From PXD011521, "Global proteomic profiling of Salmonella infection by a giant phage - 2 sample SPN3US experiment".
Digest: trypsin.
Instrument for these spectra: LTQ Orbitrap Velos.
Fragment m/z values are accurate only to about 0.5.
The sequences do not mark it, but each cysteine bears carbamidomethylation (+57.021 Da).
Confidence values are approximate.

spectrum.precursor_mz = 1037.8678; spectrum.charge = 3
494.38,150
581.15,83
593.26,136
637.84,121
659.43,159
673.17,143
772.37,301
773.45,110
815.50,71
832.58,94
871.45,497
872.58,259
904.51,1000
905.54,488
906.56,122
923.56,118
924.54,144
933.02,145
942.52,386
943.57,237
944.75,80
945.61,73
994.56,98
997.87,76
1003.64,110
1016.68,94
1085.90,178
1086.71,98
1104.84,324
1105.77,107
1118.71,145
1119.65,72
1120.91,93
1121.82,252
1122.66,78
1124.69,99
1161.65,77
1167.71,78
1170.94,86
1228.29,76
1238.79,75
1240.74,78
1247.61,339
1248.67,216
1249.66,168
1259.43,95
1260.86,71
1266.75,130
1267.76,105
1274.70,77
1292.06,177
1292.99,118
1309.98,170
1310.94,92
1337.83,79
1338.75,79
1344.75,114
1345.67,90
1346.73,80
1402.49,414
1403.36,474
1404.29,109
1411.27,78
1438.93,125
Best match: [Acetyl]-DTGTIEIVAPLSGEIVNIEDVPDVVFAEK (outside chance, 35%); alternatively another sequence or form (favoured, 65%)
Interpreted peaks: y4 494.38; y5 593.26; b6 659.43; b7 772.37; b7 isotope 773.45; b8 871.45; b8 isotope 872.58; y8 904.51; y8 isotope 905.54; b18^2+ 933.02; b9 942.52; b9 isotope 943.57; y9 1003.64; y20^2+ 1085.90; b21^2+ 1104.84; y10 1118.71; y10 isotope 1119.65; a11 1124.69; y22-H2O^2+ 1161.65; y22^2+ 1170.94; y11 1247.61; y11 isotope 1248.67; y24^2+ 1292.06; b25^2+ 1309.98